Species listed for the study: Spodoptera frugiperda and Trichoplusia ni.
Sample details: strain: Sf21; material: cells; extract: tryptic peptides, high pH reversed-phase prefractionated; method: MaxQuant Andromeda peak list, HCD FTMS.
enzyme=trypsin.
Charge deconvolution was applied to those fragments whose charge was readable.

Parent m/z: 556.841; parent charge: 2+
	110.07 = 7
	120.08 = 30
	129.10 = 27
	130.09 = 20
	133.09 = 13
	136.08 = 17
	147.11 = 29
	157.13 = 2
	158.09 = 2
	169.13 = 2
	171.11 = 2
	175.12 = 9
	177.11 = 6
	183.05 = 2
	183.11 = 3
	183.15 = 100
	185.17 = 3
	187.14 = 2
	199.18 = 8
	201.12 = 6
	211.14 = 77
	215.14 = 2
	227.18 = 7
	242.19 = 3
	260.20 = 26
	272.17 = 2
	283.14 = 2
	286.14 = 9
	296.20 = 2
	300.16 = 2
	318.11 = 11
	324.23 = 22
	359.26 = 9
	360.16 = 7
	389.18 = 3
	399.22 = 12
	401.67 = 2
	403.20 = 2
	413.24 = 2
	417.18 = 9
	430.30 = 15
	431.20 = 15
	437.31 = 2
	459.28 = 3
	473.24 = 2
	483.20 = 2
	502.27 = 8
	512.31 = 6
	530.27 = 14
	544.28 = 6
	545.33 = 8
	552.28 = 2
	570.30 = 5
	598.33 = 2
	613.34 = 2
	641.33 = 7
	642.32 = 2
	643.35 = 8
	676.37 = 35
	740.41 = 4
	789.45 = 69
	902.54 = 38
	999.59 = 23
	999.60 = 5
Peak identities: y1 +K (147.11); y2 +L (260.20); y3 +V (359.26); y4 +A (430.30); y5 +D (545.33); y6 +M (676.37); y7 +L (789.45); y8 +L (902.54); y9 +P (999.59); b2 +LP (211.14); b3 +L (324.23); b4 +L (437.31); y1-H2O (129.10); y1-NH3 (130.09); y2-H2O (242.19); a2 (183.15); int. AV (171.11); int. LL-CO (199.18); int. LL (227.18); int. DAV (286.14); int. MDA (318.11); int. LMD (360.16); int. DAVL (399.22); int. MDAV (417.18); int. LMDA (431.20); int. LLMD (473.24); int. PLLMD (570.30); int. PLLMDA (641.33)
Rank 1: LPLLMDAVLK 99%
Mods: none
Formula: C52H93N11O13S
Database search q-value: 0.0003
Stretches of unproven order: none